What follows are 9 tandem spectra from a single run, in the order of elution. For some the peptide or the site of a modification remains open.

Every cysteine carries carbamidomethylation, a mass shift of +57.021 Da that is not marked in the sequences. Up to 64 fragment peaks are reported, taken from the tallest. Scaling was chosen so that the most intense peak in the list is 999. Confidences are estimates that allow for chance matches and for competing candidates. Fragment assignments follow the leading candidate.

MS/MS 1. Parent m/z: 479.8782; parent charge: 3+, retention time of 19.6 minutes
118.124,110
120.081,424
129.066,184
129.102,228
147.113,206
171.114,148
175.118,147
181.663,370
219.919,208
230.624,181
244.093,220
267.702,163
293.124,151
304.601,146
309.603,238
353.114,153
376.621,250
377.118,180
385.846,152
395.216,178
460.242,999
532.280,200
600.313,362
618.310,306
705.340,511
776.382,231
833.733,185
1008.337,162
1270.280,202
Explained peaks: y1 +K (147.113), y4 +PSE (460.242), y4(2+) (230.624), y6 +SA (618.310), y7 +S (705.340), y8 +A (776.382), b2 +GA (129.066), b3 +D (244.093), y1-H2O (129.102)
Peptide call: GADDQSSASSAPSEK selected as M+1
Estimated probability: 0.99
Bond coverage: 7 of 14

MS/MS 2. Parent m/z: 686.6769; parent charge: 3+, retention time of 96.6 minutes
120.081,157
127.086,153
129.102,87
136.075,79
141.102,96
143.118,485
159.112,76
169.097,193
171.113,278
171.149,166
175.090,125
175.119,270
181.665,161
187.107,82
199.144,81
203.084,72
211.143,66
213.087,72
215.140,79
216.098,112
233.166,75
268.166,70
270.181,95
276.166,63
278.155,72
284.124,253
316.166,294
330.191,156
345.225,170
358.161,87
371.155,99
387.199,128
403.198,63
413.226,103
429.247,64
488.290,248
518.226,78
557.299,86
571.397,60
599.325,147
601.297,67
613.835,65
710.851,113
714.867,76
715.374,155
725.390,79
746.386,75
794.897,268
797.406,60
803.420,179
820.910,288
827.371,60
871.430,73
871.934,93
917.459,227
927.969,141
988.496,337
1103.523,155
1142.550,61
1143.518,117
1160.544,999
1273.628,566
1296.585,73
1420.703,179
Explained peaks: y1 +R (175.119), y3 +GI (345.225), y5 +PD (557.299), y7 +PA (725.390), y11(2+) (613.835), y13(2+) +SD (714.867), y15(2+) +PD (820.910), y16(2+) +T (871.430), y17(2+) +L (927.969), b2 +AM (203.084), b3 +L (316.166), b11(2+) (601.297), a2 (175.090), y13(2+)+i (715.374), y16(2+)+i (871.934)
Peptide call: AMLTPDSDRITMPAPDGIR selected as M+1
Estimated probability: 0.99
Bond coverage: 10 of 18

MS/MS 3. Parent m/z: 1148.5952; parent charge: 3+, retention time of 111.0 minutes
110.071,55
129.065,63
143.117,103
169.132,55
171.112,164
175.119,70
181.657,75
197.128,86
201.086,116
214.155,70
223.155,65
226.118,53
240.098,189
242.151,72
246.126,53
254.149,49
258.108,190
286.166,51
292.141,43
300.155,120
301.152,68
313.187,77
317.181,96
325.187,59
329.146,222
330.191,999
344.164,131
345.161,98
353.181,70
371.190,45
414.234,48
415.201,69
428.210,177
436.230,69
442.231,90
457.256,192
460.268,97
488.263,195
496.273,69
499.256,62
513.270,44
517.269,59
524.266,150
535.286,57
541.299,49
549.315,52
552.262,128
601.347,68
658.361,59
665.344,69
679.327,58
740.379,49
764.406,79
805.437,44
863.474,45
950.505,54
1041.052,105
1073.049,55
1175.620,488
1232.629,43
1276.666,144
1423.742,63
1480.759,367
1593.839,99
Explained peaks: y1 +R (175.119), y4 +GGF (436.230), y5 +L (549.315), y7 +NT (764.406), y8 +V (863.474), y9 +S (950.505), y11 +PQ (1175.620), y12 +T (1276.666), y13 +F (1423.742), y14 +G (1480.759), y15 +I (1593.839), y20(2+) (1073.049), b2 +VA (171.112), b3 +E (300.155), b4 +Q (428.210), b5 +I (541.299), y20-CH4SO(2+) (1041.052), b5-NH3 (524.266), a2 (143.117), internal AGI (242.151), internal SVN (301.152), internal QIA (313.187), internal AEQ (329.146), internal PVM[Oxidation] (344.164), internal IAC (345.161), internal EQI-H2O (353.181), internal EQI (371.190), internal PVM[Oxidation]A (415.201), internal AEQI (442.231), internal PVM[Oxidation]AH (552.262), internal PVM[Oxidation]AHI (665.344), immonium H (110.071)
Peptide call: VAEQIACLTAAGIPVM[Oxidation]AHIGFTPQSVNTLGGFR selected as M+1
Estimated probability: 0.98
Bond coverage: 16 of 32

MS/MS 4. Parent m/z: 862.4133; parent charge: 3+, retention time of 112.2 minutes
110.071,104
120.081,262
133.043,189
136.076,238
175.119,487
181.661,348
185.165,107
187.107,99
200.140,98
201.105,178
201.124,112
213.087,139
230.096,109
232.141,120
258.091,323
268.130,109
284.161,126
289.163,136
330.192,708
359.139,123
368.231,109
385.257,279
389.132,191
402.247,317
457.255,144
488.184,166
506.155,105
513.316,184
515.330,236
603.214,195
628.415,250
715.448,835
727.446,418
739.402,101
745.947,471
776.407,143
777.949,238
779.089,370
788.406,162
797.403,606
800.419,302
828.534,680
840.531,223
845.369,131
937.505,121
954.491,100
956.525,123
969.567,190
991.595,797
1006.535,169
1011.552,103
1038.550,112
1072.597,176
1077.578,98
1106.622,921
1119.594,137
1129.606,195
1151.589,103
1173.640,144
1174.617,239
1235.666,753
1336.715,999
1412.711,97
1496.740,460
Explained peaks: y1 +R (175.119), y3 +PI (385.257), y4 +Q (513.316), y6 +TL (727.446), y7 +I (840.531), y8 +E (969.567), y9 +C (1129.606), y3-NH3 (368.231), immonium F (120.081), immonium C(cam) (133.043), immonium Y (136.076)
Peptide call: YSMLAACFEPDVACEITLQPIR selected as M+1
Estimated probability: 0.90
Bond coverage: 7 of 21

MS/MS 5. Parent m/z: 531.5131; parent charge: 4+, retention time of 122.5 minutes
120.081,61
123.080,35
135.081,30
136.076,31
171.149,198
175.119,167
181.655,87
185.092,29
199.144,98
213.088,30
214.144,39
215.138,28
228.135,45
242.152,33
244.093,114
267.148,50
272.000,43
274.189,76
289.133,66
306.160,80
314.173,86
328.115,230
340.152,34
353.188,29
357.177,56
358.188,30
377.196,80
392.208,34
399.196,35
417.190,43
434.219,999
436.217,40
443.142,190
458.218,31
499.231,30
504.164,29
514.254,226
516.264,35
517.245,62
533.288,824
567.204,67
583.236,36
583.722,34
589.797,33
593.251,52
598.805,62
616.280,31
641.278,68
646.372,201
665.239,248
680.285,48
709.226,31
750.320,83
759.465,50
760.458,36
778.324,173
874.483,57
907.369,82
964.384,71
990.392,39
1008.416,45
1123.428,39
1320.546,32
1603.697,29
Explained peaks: y1 +R (175.119), y2 +M (306.160), y3 +A (377.196), y4 +G (434.219), y5 +V (533.288), y5(2+) (267.148), y6 +I (646.372), y7 +L (759.465), y8 +D (874.483), b2 +VV (199.144), b3 +D (314.173), b6 +PD[Cation:Al]D (665.239), b7 +I (778.324), b8 +E (907.369), b9 +T (1008.416), y2-NH3 (289.133), y4-NH3 (417.190), y5-NH3 (516.264), b9-H2O (990.392), a2 (171.149), internal DP-CO (185.092), internal DP (213.088), internal TL (215.138), internal VGA (228.135), internal LQ (242.152), internal QD (244.093), internal LQD (357.177)
Peptide call: VVDPDDIETLQDLIVGAMR plus an aluminium ion in place of three protons (+23.958 Da), site not determined
Estimated probability: 0.90

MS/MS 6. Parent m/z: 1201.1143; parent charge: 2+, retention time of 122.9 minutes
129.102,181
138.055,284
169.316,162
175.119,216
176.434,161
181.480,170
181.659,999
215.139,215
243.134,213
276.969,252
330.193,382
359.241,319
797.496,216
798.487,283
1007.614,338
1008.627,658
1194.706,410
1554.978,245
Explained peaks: y1 +R (175.119), y3 +LA (359.241), y7 (797.496), y9 +PL (1007.614), b2 +EL (243.134), a2 (215.139)
Peptide call: ELLAAESM[Oxidation]DTEWPLPLLDLAR selected as M+2
Estimated probability: 0.75
Other possibilities: ELLAAESMDTEW[Oxidation]PLPLLDLAR selected as M+2 (prob. 0.05)
The fragments leave the site open.

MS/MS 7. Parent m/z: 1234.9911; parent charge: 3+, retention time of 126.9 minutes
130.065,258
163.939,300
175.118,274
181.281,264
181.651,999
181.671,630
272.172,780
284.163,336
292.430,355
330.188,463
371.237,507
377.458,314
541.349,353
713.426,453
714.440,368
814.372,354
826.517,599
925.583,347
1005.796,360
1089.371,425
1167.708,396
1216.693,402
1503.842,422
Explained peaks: y1 +R (175.118), y2 +P (272.172), y3 +V (371.237), y5 +GL (541.349), y7 +AT (713.426), y8 +I (826.517), y9 +V (925.583), y11 +EL (1167.708)
Peptide call: LGSAAVSLDTGEQTVTLADGTVLGYDELVIATGLVPR selected as M+1
Estimated probability: 0.60

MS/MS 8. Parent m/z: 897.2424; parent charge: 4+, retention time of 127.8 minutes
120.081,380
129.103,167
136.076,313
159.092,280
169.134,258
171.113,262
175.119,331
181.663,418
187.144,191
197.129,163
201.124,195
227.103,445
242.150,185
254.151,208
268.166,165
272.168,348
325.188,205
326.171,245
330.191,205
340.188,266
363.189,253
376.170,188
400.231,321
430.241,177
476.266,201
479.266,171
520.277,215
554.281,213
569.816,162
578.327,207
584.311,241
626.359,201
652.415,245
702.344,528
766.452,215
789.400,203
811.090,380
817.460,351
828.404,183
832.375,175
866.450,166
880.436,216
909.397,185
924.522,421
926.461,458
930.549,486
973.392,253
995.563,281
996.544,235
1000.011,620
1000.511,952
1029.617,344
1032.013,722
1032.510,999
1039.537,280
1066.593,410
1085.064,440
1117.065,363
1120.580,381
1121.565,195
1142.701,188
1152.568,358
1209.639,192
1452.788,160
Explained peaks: y1 +R (175.119), y2 +P (272.168), y6 (652.415), y7 +N (766.452), y9 +SA (924.522), y10 +A (995.563), y11 +A (1066.593), y15 (1452.788), b6 (584.311), b10 (926.461), b11 +I (1039.537), b11(2+) (520.277), b12(2+) +V (569.816), b13 +A (1209.639), b12-H2O (1120.580), b12-NH3 (1121.565), internal AAV (242.150), internal GLP (268.166), internal LPE (340.188)
Peptide call: KPTDAAVAGDIVAVAGLPEIMIGDTLAASANPVALPR selected as M+1
Estimated probability: 0.90
Bond coverage: 13 of 36

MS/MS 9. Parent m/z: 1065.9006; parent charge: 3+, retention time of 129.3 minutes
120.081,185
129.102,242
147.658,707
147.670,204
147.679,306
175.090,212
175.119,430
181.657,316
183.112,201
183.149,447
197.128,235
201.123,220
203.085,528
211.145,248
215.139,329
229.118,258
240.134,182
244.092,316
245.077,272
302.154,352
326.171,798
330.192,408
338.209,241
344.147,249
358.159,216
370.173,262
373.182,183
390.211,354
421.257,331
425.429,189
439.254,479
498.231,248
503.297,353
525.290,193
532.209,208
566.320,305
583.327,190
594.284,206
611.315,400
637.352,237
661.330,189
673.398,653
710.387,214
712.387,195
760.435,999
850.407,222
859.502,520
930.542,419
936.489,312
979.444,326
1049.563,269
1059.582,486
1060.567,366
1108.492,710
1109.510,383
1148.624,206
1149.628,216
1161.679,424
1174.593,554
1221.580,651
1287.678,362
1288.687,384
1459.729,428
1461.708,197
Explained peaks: y1 +R (175.119), y3 +TN (390.211), y4 +L (503.297), y6 +GL (673.398), y7 +S (760.435), y8 +V (859.502), y9 +A (930.542), y10 +E (1059.582), y11 +D (1174.593), y12 +L (1287.678), y14 +GD (1459.729), b2 +MA (203.085), b3 +V (302.154), y3-NH3 (373.182), a2 (175.090), internal AGD (244.092), internal PID (326.171), internal DLD (344.147), internal LDE (358.159), internal PSGQ (370.173), internal PIDL (439.254), internal PSGQQ (498.231), internal PSGQQL (611.315), y12+i (1288.687)
Peptide call: MAVPIDLPSGQQLVLTAGDLDEAVSGLLTNR selected as M+2
Estimated probability: 0.90
Bond coverage: 13 of 30

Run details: Taxon: Mycobacterium tuberculosis H37Rv. The digesting enzyme was trypsin. The instrument was Orbitrap Eclipse.